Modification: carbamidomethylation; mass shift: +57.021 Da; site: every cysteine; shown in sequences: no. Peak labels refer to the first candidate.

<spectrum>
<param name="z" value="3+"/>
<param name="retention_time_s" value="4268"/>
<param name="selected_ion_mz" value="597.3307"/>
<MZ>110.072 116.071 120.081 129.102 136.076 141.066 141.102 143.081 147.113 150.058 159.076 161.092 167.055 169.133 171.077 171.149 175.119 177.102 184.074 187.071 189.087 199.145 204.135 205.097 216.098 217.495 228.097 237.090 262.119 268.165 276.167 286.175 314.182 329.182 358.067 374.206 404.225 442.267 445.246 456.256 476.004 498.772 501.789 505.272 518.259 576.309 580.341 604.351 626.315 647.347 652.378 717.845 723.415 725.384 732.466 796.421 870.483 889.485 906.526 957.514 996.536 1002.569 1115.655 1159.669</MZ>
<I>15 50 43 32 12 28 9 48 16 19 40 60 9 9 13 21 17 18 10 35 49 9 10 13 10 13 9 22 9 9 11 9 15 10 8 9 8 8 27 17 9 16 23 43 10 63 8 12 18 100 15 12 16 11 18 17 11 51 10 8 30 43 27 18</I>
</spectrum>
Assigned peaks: 175.119 -> y1 | 276.167 -> y2 | 404.225 -> y3 | 505.272 -> y4 | 576.309 -> y5 | 647.347 -> y6 | 889.485 -> y7 | 445.246 -> y7(2+) | 1002.569 -> y8 | 501.789 -> y8(2+) | 1115.655 -> y9 | 189.087 -> b2 | 171.077 -> b2-H2O | 228.097 -> b3-H2O | 161.092 -> a2 | 329.182 -> TNL internal | 442.267 -> TNLL internal
Top hit: STGTTNLLIK[+114.0429]AATQTR (0.99)
Mods: a diglycine remnant of ubiquitin on K10 | Calculated mass: 1788.9694 Da | Intensity explained: 41% | Bond coverage: 10 of 15 | Protein: aspartate kinase (A0A0F7SRJ3) | Neutral mass: 1788.970 Da | Order taken from the database: S1-T2, G3-L7

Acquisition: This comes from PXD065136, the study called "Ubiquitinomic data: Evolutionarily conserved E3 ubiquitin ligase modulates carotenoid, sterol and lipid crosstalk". The sample derives from Phaffia rhodozyma. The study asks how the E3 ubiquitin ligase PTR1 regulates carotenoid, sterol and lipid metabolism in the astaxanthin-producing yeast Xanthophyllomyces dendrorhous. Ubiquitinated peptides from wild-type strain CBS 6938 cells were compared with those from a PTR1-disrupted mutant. The enzyme used for digestion was trypsin. Precursors were fragmented using HCD; instrument: Q Exactive HF-X.